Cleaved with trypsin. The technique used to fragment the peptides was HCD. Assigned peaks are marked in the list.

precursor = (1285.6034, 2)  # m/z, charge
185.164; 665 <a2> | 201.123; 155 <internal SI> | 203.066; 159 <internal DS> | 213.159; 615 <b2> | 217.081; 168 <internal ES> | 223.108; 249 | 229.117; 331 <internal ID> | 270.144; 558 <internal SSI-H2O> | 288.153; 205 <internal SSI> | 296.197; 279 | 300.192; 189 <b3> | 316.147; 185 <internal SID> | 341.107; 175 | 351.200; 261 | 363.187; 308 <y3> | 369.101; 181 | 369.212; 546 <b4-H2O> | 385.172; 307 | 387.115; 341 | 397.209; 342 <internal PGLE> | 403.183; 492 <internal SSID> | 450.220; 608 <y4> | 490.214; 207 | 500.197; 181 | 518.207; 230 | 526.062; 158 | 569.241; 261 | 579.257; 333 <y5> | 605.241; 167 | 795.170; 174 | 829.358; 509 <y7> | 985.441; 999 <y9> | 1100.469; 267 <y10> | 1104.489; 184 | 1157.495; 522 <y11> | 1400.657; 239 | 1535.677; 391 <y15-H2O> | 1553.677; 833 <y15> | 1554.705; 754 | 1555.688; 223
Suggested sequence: LVSSIDSDSIPGLEGN[+0.9840]GVSYESSEK (confidence 0.90)
PTMs: deamidation on N16
Mass error: +0.1 ppm
Intensity explained: 67%
Order taken from the database: L1-V2, S4-I10, P11-E14, G17-V18, S19-Y20, S23-K25